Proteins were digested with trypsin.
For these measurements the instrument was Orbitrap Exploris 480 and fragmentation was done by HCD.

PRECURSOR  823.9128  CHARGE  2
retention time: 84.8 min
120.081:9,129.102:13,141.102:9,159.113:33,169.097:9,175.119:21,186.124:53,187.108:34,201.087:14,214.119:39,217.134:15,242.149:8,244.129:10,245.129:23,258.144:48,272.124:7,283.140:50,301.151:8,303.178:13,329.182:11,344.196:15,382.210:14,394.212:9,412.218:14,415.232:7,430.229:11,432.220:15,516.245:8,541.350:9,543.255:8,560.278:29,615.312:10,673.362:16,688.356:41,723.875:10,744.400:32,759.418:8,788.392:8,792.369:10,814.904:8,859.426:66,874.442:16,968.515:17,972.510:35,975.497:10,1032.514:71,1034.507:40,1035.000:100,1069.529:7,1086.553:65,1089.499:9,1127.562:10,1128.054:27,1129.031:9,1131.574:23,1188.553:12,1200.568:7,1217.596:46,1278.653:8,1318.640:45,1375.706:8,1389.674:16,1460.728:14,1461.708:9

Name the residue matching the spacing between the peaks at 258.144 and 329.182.
The distance between the peaks is 71.038, which fits the residue mass of alanine (A), 71.037.

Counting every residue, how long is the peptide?
It has 15 residues.

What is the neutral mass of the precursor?
1645.811 Da; that is (m/z − 1.00728) times 2.

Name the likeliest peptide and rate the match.
SVAATMNLDALQEQR
Match confidence: very strong

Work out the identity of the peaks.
{"a2": 159.113, "b2-18": 169.097, "y1": 175.119, "b2": 187.108, "internal LQ": 242.149, "internal AAT": 244.129, "b3": 258.144, "y2": 303.178, "b4": 329.182, "b5-18": 412.218, "b5": 430.229, "y3": 432.220, "b6-18": 543.255, "y4": 560.278, "y5": 673.362, "y6": 744.400, "b8": 788.392, "p-18^2": 814.904, "y7": 859.426, "y8": 972.510, "b11-18": 1069.529, "y9": 1086.553, "y10-17": 1200.568, "y10": 1217.596, "y11": 1318.640, "y12": 1389.674, "y13": 1460.728}

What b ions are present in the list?
b2, b3, b4, b5 and b8.

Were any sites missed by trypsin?
Zero missed sites.